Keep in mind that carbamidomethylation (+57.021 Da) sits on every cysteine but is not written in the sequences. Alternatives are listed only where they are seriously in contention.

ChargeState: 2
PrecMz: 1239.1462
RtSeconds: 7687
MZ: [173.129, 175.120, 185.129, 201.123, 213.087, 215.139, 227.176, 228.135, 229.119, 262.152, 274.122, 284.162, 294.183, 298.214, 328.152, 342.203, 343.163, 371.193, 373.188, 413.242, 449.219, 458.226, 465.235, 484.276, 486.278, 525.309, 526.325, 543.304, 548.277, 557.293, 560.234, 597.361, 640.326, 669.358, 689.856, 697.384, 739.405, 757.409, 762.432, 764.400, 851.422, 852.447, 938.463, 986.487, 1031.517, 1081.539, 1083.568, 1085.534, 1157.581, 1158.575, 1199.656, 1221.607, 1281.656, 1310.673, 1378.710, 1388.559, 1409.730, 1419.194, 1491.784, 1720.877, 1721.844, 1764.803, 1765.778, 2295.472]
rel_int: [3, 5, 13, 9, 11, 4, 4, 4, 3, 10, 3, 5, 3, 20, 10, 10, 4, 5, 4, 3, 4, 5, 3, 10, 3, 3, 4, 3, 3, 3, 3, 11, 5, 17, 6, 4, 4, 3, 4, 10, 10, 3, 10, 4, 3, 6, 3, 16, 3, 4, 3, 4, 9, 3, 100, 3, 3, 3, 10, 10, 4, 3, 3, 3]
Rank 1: TVTIQDVNDLPPVFSSPLYESR, 99%
Modifications: none; Elemental formula: C111H173N27O37; Error: +11.8 ppm; Share of listed intensity explained: 55%; Bond coverage: 11 of 21; Order not fixed by the main ion series: T1-V2, T3-V7, N8-D9, P12-V13, P17-E20
Peak labels: 175.120: y1, 262.152: y2, 764.400: y6, 851.422: y7, 938.463: y8, 1085.534: y9, 1281.656: y11, 1378.710: y12, 689.856: y12^2, 1491.784: y13, 1720.877: y15, 201.123: b2, 757.409: b7, 986.487: b9, 373.188: y3-18, 284.162: b3-18, 525.309: b5-18, 640.326: b6-18, 739.405: b7-18, 173.129: a2, 215.139: internal-TI, 229.119: internal-DL, 294.183: internal-PPV, 343.163: internal-QDV, 458.226: internal-TIQD

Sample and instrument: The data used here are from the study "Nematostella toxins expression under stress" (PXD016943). The sample derives from Nematostella vectensis. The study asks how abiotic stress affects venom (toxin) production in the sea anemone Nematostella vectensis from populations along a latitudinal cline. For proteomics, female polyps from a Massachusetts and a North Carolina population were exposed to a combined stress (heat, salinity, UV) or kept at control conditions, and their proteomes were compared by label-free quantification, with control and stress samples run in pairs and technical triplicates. Experimental condition: material: whole polyps (3 females pooled); strain: North Carolina population; treatment: control (20 °C, normal conditions). The enzyme used for digestion was trypsin. Tandem mass spectra were obtained on Q Exactive by means of HCD fragmentation.